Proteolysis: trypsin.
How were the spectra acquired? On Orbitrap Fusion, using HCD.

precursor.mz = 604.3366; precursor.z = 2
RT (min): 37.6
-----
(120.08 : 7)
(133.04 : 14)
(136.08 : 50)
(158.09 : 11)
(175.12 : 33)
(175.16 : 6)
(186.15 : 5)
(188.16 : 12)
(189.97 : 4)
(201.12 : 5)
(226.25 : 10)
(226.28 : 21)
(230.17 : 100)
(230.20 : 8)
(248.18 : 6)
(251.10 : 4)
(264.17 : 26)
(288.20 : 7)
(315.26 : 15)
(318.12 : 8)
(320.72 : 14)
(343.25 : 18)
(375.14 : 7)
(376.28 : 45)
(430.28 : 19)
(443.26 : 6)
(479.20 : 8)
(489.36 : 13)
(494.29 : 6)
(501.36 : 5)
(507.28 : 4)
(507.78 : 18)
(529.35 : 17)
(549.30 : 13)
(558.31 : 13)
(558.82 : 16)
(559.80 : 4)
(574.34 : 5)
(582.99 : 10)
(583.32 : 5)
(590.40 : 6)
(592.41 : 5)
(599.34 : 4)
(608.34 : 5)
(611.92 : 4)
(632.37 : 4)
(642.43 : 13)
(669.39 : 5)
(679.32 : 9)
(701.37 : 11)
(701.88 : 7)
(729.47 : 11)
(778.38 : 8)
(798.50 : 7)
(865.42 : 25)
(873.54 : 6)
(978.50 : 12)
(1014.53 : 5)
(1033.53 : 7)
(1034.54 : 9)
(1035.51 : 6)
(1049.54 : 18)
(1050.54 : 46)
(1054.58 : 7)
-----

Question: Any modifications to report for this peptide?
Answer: Yes, the peptide has a TMT 6/10/11-plex tag on the N-terminus and carbamidomethylation on C8.

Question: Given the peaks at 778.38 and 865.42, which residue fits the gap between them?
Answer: Difference 87.04, in line with serine (S) (residue mass 87.03).

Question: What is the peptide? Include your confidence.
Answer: [+229.1629]-LSVLSSGC[+57.0215]R (secure)

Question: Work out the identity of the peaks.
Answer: 133.04 = immonium C(cam) | 158.09 = y1-NH3 | 175.12 = y1 | 230.17 = cleaved tag | 315.26 = a1 | 318.12 = y2-NH3 | 343.25 = b1 | 375.14 = y3-NH3 | 430.28 = b2 | 479.20 = y4 | 501.36 = a3 | 529.35 = b3 | 642.43 = b4 | 679.32 = y6 | 729.47 = b5 | 778.38 = y7 | 798.50 = b6-H2O | 865.42 = y8

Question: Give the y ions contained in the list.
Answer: y1, y4, y6, y7 and y8.

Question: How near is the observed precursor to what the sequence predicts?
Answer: Calc. m/z 604.3370, error -0.6 ppm.

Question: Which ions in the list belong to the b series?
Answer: b1, b2, b3, b4 and b5.